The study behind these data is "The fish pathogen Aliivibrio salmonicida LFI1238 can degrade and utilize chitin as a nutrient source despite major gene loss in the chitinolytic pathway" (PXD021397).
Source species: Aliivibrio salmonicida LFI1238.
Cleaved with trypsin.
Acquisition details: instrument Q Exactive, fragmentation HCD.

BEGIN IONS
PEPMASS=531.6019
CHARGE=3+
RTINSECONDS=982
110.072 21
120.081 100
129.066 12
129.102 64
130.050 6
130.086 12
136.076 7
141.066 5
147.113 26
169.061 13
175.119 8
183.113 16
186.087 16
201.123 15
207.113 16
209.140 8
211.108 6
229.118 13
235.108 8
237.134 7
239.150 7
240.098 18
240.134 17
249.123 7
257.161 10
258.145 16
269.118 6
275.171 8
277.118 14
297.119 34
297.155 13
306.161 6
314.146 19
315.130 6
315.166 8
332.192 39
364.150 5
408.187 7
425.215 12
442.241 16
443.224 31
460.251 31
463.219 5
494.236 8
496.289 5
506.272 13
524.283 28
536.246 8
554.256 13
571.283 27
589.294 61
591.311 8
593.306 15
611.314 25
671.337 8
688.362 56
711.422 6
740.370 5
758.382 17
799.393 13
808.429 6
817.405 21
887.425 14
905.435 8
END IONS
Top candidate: EGQKVSFEVEQGQK (99%)
PTMs: none
Theoretical neutral mass: 1591.7842 Da
Share of listed intensity explained: 77%
Backbone bonds with an ion: 10 of 13
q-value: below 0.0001
Precursor neutral mass: 1591.784 Da
Order not fixed by the main ion series: E1-Q3, V5-S6
Peak identities: 147.11 -> y1, 275.17 -> y2, 332.19 -> y3, 460.25 -> y4, 589.29 -> y5, 688.36 -> y6, 817.41 -> y7, 315.13 -> b3, 443.22 -> b4, 315.17 -> b6^2, 905.44 -> b8, 129.10 -> y1-H2O, 130.09 -> y1-NH3, 257.16 -> y2-H2O, 258.15 -> y2-NH3, 442.24 -> y4-H2O, 571.28 -> y5-H2O, 671.34 -> y6-NH3, 799.39 -> y7-H2O, 169.06 -> b2-H2O, 297.12 -> b3-H2O, 425.22 -> b4-H2O, 524.28 -> b5-H2O, 611.31 -> b6-H2O, 306.16 -> b6-H2O^2, 758.38 -> b7-H2O, 887.43 -> b8-H2O, 186.09 -> int(GQ), 201.12 -> int(EV-CO), 207.11 -> int(SF-CO), 211.11 -> int(EV-H2O), 229.12 -> int(EV), 235.11 -> int(SF), 249.12 -> int(FE-CO), 277.12 -> int(FE), 314.15 -> int(QGQ), 364.15 -> int(SFE), 463.22 -> int(VSFE), 120.08 -> imm. F